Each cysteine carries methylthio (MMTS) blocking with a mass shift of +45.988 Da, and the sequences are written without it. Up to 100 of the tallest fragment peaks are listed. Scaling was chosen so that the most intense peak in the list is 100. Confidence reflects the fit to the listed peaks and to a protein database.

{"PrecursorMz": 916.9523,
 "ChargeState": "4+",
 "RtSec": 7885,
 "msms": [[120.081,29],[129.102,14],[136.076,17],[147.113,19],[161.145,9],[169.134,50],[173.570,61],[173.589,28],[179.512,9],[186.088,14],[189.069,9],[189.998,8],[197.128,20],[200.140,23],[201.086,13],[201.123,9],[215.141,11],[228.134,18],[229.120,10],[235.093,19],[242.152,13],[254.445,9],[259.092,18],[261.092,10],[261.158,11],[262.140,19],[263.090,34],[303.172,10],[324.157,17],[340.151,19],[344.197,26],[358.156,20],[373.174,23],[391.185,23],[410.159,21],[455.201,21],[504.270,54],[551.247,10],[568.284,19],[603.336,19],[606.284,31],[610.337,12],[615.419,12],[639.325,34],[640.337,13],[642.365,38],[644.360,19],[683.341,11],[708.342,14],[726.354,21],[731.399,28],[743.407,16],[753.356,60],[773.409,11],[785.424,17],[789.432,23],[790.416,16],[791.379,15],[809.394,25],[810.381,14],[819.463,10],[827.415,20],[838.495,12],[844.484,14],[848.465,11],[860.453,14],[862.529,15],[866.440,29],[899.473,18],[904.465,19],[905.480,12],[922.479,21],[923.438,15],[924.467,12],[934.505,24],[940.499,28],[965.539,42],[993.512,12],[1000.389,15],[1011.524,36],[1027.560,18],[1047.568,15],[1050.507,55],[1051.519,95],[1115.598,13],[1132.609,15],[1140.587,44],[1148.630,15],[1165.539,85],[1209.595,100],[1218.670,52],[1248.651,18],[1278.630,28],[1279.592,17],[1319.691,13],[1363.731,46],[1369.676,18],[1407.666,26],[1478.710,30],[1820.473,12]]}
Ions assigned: 147.113: y1, 262.140: y2, 391.185: y3, 504.270: y4, 603.336: y5, 731.399: y6, 844.484: y7, 1050.507: y9, 1165.539: y10, 1278.630: y11, 1407.666: y12, 1478.710: y13, 1209.595: y22²⁺, 263.090: b2, 410.159: b3, 606.284: b5, 753.356: b6, 866.440: b7, 1051.519: b9, 373.174: y3-H2O, 235.093: a2, 324.157: PPE internal, 455.201: PPEM internal, 568.284: PPEML internal, 639.325: PPEMLA internal, 642.365: PVFLGQ internal, 120.081: immonium F
Matches:
#1 MMFPVFLGQPVPPEMLASTLAELDGCLQVLEDK (confidence 99%)
Mods: only the fixed ones
Mass error: +0.8 ppm
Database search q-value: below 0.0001

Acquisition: The sample was taken from Mus musculus. Sample details: material: lacrimal gland; strain: NOR/LtJ (NOD-derived); health: Sjögren's disease model (dry eye); time: 38 weeks of age; extract: urea lysate, S-Trap tryptic digest. Protein cleavage by trypsin. Mass spectrometer: Orbitrap Fusion ETD. Fragmentation method: HCD.